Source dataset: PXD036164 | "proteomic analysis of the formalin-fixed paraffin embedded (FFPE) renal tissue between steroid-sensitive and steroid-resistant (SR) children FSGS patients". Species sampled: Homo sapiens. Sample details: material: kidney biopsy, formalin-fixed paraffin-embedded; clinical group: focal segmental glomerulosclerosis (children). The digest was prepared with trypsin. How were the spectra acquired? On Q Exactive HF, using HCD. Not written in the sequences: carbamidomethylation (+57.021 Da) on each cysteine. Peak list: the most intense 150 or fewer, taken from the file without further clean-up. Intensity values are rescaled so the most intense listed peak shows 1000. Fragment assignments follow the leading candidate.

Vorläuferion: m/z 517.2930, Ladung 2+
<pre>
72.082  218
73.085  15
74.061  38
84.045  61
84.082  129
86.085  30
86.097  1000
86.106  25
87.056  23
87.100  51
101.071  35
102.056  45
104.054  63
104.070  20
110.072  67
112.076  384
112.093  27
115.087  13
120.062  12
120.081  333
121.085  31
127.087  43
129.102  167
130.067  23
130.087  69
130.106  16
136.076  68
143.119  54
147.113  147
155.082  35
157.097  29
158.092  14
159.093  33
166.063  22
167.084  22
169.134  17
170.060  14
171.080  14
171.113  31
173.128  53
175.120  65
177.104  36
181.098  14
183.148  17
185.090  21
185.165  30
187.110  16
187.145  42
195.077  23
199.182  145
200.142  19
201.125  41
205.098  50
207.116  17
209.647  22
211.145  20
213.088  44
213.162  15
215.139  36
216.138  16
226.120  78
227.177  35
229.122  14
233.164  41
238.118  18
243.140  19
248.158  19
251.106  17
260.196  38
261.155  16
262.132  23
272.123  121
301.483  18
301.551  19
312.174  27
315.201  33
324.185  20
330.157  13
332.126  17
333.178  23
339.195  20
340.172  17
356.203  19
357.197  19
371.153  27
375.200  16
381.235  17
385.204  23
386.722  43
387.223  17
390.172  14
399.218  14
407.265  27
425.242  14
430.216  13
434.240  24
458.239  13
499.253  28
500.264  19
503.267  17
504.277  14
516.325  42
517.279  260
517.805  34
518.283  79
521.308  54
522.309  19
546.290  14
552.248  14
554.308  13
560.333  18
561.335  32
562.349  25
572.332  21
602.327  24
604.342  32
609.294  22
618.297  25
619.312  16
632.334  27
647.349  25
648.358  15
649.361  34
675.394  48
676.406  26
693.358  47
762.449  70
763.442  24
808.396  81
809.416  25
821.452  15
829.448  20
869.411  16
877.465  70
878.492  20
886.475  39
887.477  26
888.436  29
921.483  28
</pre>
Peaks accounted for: 147.113 (y1 +K), 260.196 (y2 +L), 407.265 (y3 +F), 521.308 (y4 +N), 261.155 (y4²⁺), 649.361 (y5 +Q), 762.449 (y6 +L), 877.465 (y7 +D), 272.123 (b2 +K(fo)D), 385.204 (b3 +L), 130.087 (y1-NH3), 504.277 (y4-NH3), 632.334 (y5-NH3), 609.294 (b5-H2O), 129.102 (a1), 375.200 (internal NFL), 84.045 (Imm-Q-NH3), 84.082 (Imm-K-NH3), 86.097 (Imm-L/I), 87.056 (Imm-N), 101.071 (Imm-Q), 120.081 (Imm-F), 87.100 (Imm-L/I 13C), 121.085 (Imm-F 13C), 130.106 (a1 13C), 522.309 (y4 13C)
ID: K(fo)DLQNFLK (0.90)
Modified residues: formylation on K1 | Calculated mass: 1032.5604 Da | Error: +10.7 ppm | Explained intensity: 39% | Bonds covered: 7 of 7 | Protein match: Protein S100-A9 (S100A9, P06702) | Position in protein: 43-50 | Measured neutral mass: 1032.571 Da | Order not fixed by the main ion series: none